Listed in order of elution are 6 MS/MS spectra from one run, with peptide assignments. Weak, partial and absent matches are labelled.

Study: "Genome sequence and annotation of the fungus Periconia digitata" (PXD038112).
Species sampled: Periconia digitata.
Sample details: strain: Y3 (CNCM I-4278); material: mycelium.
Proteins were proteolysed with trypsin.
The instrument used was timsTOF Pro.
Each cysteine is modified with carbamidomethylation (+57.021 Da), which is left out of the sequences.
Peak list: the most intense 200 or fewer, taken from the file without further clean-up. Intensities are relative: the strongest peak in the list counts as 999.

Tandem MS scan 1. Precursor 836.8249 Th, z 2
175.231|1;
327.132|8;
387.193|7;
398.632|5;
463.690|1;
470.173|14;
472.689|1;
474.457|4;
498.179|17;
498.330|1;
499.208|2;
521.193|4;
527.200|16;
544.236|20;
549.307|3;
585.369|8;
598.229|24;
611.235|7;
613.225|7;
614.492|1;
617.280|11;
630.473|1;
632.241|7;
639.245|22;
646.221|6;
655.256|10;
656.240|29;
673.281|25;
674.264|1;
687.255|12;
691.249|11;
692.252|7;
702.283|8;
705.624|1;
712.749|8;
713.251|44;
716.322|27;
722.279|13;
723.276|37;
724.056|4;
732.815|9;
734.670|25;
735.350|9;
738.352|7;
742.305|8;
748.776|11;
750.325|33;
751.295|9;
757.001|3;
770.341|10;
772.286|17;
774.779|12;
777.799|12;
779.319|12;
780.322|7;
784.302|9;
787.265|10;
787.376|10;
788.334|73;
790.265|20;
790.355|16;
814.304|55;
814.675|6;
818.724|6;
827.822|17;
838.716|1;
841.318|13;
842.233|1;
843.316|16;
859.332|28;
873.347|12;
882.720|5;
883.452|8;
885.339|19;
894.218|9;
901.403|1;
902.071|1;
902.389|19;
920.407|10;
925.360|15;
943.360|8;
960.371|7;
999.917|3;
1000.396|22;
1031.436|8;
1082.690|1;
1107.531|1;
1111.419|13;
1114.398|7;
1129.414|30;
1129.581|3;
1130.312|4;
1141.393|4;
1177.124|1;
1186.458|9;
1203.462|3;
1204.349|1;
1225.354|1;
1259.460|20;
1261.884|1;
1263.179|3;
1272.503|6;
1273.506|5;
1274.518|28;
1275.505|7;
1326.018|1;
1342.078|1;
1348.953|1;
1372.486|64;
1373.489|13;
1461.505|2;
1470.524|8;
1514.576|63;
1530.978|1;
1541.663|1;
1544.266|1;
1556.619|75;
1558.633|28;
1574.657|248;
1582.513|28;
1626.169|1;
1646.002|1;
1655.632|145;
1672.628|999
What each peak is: 470.173 y3 | 527.200 b6-NH3 | 544.236 b6 | 598.229 y5 | 655.256 b7-H2O | 656.240 b7-NH3 | 673.281 b7 | 713.251 y6 | 716.322 y7-H3PO4 | 722.279 y13++ | 748.776 y14-H2O++ | 784.302 y15-H2O++ | 787.376 y8-H3PO4 | 814.304 y7 | 827.822 p-H2O++ | 841.318 b9-H2O | 859.332 b9 | 885.339 y8 | 902.389 y9-H3PO4 | 943.360 b10-NH3 | 960.371 b10 | 1031.436 y10-H3PO4 | 1111.419 y10-H2O | 1129.414 y10 | 1186.458 b13-NH3 | 1203.462 b13 | 1272.503 b14-H3PO4 | 1273.506 b14-H3PO4 isotope | 1274.518 y12-H3PO4 | 1372.486 y12 | 1373.489 y12 isotope | 1514.576 y14 | 1672.628 p
Proposed peptide: SAAANEEDATDGAS(+79.97)QR 0.95
Share of listed intensity explained: 58%; Cleavages seen: 10 of 15

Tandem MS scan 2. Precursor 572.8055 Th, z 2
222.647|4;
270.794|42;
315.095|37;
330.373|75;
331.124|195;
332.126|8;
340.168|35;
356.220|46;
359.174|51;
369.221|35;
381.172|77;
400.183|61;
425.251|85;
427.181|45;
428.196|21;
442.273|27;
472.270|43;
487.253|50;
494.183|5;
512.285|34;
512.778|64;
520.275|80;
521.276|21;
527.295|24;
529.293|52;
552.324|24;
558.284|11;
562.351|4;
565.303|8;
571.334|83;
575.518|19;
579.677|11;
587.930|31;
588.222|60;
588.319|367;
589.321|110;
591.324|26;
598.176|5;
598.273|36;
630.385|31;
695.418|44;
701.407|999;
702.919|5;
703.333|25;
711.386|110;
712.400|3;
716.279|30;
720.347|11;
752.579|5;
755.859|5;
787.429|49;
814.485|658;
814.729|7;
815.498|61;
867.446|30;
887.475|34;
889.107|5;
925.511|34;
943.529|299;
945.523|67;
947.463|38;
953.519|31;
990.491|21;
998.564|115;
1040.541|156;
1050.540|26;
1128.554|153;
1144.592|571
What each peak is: 331.124 b3 | 332.126 b3 isotope | 427.181 b4-NH3 | 472.270 y7++ | 520.275 y8-H2O++ | 527.295 internal LYLH | 529.293 y8++ | 588.319 y4 | 589.321 y4 isotope | 701.407 y5 | 703.333 b6-NH3 | 720.347 b6 | 814.485 y6 | 925.511 y7-H2O | 943.529 y7 | 1040.541 y8-NH3
Proposed peptide: SNELLYLHR 0.99
Share of listed intensity explained: 55%; Cleavages seen: 6 of 8

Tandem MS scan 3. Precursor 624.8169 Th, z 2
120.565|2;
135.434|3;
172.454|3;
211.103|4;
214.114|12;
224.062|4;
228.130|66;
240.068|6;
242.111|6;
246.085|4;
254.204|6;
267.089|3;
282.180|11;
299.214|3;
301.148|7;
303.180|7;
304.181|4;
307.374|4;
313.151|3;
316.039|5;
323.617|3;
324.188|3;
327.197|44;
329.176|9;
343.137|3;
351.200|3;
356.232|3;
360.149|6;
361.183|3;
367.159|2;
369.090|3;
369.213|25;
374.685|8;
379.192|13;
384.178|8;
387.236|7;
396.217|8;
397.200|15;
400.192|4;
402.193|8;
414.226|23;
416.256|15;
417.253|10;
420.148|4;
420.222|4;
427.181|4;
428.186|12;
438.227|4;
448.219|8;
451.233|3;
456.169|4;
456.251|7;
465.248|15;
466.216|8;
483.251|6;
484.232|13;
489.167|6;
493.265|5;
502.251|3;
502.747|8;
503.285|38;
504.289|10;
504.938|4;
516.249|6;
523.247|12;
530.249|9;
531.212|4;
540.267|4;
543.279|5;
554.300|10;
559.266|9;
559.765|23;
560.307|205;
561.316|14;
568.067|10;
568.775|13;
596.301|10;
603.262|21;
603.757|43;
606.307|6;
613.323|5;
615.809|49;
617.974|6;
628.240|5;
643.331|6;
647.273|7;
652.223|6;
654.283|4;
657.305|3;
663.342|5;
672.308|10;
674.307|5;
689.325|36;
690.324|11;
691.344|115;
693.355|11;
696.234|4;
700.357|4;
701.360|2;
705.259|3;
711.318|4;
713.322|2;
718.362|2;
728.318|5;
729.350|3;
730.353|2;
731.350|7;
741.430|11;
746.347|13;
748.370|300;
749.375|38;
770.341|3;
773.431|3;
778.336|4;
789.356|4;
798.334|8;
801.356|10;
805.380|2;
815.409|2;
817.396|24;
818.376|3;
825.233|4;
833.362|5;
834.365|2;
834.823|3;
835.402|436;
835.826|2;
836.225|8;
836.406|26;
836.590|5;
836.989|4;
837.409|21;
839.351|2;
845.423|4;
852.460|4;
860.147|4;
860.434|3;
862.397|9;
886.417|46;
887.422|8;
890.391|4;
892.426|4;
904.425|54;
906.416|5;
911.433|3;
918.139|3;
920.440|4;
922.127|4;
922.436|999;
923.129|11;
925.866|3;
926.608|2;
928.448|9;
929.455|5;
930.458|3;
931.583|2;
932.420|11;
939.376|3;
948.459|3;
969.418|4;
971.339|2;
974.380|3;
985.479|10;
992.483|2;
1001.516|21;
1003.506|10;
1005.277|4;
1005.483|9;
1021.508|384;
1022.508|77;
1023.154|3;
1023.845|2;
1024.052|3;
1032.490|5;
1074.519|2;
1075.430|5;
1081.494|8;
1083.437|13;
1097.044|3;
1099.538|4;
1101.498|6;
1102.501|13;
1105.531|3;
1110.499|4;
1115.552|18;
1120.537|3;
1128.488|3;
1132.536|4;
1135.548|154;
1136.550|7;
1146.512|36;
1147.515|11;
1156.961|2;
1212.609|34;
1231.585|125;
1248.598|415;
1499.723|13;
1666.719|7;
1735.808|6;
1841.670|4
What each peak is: 211.103 b2-NH3 | 228.130 b2 | 301.148 internal NVS | 303.180 y3 | 327.197 b3 | 374.685 y8++ | 396.217 b4-H2O | 397.200 b4-NH3 | 414.226 b4 | 416.256 y4 | 483.251 b5-H2O | 484.232 b5-NH3 | 502.251 y11-H2O++ | 502.747 y11-NH3++ | 503.285 y5 | 504.289 y5 isotope | 540.267 b6-H2O | 543.279 y6-NH3 | 559.266 y12-H2O++ | 559.765 y12-NH3++ | 560.307 y6 | 615.809 p-H2O++ | 672.308 b7-NH3 | 689.325 b7 | 690.324 b7 isotope | 691.344 y7 | 731.350 y8-NH3 | 746.347 b8 | 748.370 y8 | 749.375 y8 isotope | 805.380 a9 | 817.396 y9-H2O | 818.376 y9-NH3 | 833.362 b9 | 834.365 b9 isotope | 835.402 y9 | 836.406 y9 isotope | 837.409 y9 2nd isotope | 904.425 y10-H2O | 922.436 y10 | 928.448 b10-H2O | 929.455 b10-H2O isotope | 930.458 b10-H2O 2nd isotope | 985.479 b11-H2O | 1003.506 b11 | 1021.508 y11 | 1022.508 y11 isotope | 1074.519 b12 | 1135.548 y12 | 1136.550 y12 isotope
Proposed peptide: INVSSGMGSIGAR 0.99
Share of listed intensity explained: 68%; Cleavages seen: 12 of 12

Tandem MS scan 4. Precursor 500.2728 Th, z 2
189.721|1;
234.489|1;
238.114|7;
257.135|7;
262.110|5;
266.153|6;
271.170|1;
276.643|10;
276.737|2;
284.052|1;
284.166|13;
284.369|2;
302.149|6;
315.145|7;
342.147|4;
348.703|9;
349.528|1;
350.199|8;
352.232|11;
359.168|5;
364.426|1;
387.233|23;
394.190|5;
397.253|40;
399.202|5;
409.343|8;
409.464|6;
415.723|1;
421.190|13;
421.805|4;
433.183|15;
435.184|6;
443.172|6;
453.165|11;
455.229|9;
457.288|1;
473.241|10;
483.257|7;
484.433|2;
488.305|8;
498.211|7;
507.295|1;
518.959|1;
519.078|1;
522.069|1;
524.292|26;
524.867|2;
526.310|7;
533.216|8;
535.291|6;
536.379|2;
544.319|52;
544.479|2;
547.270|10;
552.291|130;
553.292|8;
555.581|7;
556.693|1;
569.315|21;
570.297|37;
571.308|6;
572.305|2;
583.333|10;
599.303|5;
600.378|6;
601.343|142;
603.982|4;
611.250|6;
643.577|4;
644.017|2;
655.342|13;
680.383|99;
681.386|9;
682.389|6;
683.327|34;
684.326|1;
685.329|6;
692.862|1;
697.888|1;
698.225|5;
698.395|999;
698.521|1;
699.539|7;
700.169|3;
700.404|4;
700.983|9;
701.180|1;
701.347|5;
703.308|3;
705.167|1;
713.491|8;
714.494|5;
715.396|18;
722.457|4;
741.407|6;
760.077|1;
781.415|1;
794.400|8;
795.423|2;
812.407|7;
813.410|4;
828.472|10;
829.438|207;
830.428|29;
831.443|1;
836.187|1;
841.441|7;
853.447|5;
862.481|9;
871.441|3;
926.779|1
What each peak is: 284.166 y2 | 302.149 b3 | 397.253 y3 | 399.202 b4 | 526.310 y4-H2O | 544.319 y4 | 552.291 internal PGFIH | 553.292 internal PGFIH isotope | 601.343 y5 | 698.395 y6 | 812.407 y7-NH3 | 813.410 y7-NH3 isotope | 829.438 y7 | 853.447 b8
Proposed peptide: GIMPGFIHK 0.99
Share of listed intensity explained: 69%; Cleavages seen: 7 of 8

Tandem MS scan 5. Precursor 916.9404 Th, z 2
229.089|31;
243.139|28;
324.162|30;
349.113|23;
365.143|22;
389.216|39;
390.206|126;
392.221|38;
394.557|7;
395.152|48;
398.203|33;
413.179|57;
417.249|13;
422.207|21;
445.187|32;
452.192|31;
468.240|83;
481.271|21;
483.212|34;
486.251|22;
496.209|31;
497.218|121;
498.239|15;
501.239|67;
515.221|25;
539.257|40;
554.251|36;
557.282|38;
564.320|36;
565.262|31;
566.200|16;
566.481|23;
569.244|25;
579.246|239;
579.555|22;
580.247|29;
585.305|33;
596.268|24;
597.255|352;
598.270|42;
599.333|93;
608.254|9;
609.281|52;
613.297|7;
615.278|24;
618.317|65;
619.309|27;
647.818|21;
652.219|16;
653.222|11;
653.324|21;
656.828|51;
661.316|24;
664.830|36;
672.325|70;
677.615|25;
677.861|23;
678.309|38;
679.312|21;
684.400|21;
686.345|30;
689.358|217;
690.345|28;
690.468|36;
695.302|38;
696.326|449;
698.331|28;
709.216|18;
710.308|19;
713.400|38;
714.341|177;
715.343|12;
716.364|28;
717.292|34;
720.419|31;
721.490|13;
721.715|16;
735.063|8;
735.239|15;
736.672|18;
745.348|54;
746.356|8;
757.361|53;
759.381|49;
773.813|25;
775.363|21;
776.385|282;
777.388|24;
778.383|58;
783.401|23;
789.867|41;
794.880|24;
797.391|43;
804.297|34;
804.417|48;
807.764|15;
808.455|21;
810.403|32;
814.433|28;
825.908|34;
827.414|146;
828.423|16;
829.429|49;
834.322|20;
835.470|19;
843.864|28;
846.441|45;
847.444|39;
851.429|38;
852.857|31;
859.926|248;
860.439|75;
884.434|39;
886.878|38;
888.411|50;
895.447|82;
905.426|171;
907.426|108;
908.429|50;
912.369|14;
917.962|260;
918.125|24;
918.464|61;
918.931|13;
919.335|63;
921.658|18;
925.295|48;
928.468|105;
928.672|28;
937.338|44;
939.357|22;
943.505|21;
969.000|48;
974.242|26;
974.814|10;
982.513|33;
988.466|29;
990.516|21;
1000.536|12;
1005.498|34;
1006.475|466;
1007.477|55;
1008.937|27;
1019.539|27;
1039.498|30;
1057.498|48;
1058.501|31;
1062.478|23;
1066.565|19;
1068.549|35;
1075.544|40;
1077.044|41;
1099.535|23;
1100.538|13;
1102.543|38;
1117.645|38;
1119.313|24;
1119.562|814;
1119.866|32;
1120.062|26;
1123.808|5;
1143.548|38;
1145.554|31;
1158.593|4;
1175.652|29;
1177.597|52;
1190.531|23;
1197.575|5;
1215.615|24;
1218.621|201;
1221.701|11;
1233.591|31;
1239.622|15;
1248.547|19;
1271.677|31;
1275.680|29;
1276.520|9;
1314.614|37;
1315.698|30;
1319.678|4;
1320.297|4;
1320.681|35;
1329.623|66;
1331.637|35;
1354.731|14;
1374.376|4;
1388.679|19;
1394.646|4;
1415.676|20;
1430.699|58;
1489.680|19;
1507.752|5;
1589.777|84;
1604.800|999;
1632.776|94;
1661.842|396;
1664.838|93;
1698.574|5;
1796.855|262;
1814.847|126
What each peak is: 229.089 b2 | 390.206 y3 | 413.179 b4 | 486.251 internal PSTTV | 496.209 b5-H2O | 597.255 b6-H2O | 599.333 internal PSTTVI | 615.278 b6 | 618.317 y5 | 672.325 y6-NH3 | 686.345 a7 | 689.358 y6 | 696.326 b7-H2O | 714.341 b7 | 715.343 b7 isotope | 776.385 y7 | 777.388 y7 isotope | 810.403 b8-NH3 | 827.414 b8 | 828.423 b8 isotope | 851.429 y16-NH3++ | 859.926 y16++ | 888.411 y8-NH3 | 905.426 y8 | 928.468 b9 | 988.466 y9-H2O | 1006.475 y9 | 1007.477 y9 isotope | 1039.498 b10-H2O | 1057.498 b10 | 1058.501 b10 isotope | 1102.543 y10-NH3 | 1119.562 y10 | 1197.575 b12-H2O | 1218.621 y11 | 1319.678 y12 | 1507.752 y14 | 1604.800 y15
Proposed peptide: (+43.01)-ANPSTTVITESADISQR 0.90
Share of listed intensity explained: 47%; Cleavages seen: 13 of 16

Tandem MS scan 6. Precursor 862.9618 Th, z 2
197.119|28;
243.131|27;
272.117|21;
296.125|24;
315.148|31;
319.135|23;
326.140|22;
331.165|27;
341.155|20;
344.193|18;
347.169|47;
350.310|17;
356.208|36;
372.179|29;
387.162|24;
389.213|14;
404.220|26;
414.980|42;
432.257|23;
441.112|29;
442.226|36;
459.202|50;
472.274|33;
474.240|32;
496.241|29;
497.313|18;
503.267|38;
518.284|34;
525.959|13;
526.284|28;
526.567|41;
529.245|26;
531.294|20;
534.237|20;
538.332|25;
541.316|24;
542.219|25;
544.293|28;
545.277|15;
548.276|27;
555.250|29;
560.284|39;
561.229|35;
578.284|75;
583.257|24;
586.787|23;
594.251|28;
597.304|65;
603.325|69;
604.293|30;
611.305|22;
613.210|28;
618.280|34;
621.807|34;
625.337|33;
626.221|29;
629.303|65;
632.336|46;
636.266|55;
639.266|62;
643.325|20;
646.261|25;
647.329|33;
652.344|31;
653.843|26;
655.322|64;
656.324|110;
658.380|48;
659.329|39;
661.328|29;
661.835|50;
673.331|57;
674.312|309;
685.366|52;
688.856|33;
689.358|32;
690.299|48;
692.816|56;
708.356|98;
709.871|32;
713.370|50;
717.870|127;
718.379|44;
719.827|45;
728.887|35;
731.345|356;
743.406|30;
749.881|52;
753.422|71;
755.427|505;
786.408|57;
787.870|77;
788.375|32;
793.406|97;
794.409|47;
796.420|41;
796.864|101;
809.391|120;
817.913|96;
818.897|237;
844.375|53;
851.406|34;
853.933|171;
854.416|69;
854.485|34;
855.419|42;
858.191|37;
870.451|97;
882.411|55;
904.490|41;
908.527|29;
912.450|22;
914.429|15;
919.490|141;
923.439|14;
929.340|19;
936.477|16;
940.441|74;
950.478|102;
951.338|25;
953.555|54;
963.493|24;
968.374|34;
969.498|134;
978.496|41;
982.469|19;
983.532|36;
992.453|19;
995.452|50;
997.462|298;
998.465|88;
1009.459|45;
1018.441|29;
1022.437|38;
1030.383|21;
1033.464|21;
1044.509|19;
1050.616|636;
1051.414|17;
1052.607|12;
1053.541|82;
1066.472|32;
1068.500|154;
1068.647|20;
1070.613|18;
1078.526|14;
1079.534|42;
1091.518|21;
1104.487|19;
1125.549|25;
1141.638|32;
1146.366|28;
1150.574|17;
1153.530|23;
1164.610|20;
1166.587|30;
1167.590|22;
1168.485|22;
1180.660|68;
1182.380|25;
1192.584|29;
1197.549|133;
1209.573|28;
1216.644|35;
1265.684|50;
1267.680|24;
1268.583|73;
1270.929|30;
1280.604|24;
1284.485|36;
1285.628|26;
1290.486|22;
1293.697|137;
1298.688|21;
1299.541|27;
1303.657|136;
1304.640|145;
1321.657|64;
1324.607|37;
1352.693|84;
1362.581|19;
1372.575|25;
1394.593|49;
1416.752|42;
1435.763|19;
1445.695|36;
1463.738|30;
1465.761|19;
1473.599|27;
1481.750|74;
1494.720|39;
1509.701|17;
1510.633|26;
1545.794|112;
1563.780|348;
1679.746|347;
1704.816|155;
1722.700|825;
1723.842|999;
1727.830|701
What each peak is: 544.293 y5-NH3 | 545.277 b5 | 658.380 y6 | 674.312 b6 | 753.422 y14++ | 755.427 y7 | 853.933 p-NH3++ | 854.485 y8 | 870.451 b8 | 953.555 y9 | 969.498 b9 | 1050.616 y10 | 1293.697 y12
Proposed peptide: SMIVNEPVVPPDSVIK isolated at M+1 0.80 or none of these 0.20